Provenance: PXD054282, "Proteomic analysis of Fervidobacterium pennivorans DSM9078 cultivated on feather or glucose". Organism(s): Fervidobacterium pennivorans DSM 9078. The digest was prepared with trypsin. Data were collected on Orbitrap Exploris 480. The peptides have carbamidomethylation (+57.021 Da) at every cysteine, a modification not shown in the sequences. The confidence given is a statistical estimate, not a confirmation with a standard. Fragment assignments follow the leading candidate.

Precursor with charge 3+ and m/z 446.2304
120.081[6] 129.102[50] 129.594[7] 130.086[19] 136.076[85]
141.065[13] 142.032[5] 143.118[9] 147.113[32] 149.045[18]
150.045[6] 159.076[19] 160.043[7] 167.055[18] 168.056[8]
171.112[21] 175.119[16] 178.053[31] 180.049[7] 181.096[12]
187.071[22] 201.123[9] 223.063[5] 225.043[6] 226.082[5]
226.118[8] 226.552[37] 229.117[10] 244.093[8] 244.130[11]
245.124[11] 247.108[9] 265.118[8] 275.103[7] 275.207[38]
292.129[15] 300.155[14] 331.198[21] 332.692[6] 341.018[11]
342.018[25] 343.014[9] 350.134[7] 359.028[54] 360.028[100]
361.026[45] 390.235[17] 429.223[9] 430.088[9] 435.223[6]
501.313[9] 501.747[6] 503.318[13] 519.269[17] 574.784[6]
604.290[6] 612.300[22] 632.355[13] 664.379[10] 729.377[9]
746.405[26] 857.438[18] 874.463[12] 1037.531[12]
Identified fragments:
* 129.102 = y1-H2O
* 129.594 = y2-NH3^2+
* 130.086 = y1-NH3
* 136.076 = immonium Y
* 143.118 = a2
* 147.113 = y1
* 171.112 = b2
* 275.207 = y2
* 300.155 = b3
* 350.134 = int(GEY)
* 390.235 = y3
* 429.223 = y7-NH3^2+
* 503.318 = y4
* 519.269 = y8^2+
* 574.784 = y9-H2O^2+
* 612.300 = y10^2+
* 632.355 = y5
* 729.377 = y6-NH3
* 746.405 = y6
* 857.438 = y7-NH3
* 874.463 = y7
* 1037.531 = y8
Plausible peptides:
1) LGEYQNEIDKK | 0.99
Calculated monoisotopic mass: 1335.6670 Da; Matched intensity: 41%; Backbone bonds with an ion: 10 of 10; Protein match: CRISPR system single-strand-specific deoxyribonuclease Cas10/Csm1 (subtype III-A) (Ferpe_1554, H9UDM8); Residues: 363-373; Taxon: Fervidobacterium pennivorans